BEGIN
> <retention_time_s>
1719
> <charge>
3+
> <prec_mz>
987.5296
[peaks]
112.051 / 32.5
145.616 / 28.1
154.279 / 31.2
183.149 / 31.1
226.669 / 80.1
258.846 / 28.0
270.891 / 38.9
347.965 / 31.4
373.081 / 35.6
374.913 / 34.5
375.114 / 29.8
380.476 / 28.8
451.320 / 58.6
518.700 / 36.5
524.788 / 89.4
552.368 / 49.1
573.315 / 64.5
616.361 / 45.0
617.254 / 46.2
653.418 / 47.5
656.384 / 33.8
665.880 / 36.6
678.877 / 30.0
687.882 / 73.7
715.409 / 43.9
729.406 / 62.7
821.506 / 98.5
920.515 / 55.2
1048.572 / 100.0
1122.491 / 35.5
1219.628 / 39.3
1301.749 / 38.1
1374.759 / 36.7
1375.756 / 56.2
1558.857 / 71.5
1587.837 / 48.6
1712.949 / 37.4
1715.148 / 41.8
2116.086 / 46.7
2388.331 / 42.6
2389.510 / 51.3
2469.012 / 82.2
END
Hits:
1) (tmtpro)-RATASEQPLAQEPPASGGSPATTK(tmtpro), very likely
Elemental formula: C114[13C]14H212N32[15N]4O43; Calculated monoisotopic mass: 2959.5860 Da; Precursor mass error: -6.4 ppm; Intensity explained: 41%; Bond coverage: 9 of 23; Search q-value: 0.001; Species: Homo sapiens; Neutral mass: 2959.567 Da; Stretches of unproven order: R1-E6, L9-Q11, P13-S19, P20-A21
Fragment annotation: [(451.320, "y1"), (552.368, "y2"), (653.418, "y3"), (821.506, "y5"), (1374.759, "y12"), (687.882, "y12(2+)"), (920.515, "b6"), (1048.572, "b7"), (524.788, "b7(2+)"), (573.315, "b8(2+)"), (729.406, "b11(2+)"), (678.877, "y12-H2O(2+)"), (1375.756, "y12 M+1")]

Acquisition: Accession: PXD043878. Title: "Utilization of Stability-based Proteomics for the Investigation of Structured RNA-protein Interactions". Sample organism: Homo sapiens. Experimental condition: strain: LNCaP; material: nuclear lysate. For digestion, trypsin was used. Acquired on Orbitrap Exploris 480 with HCD.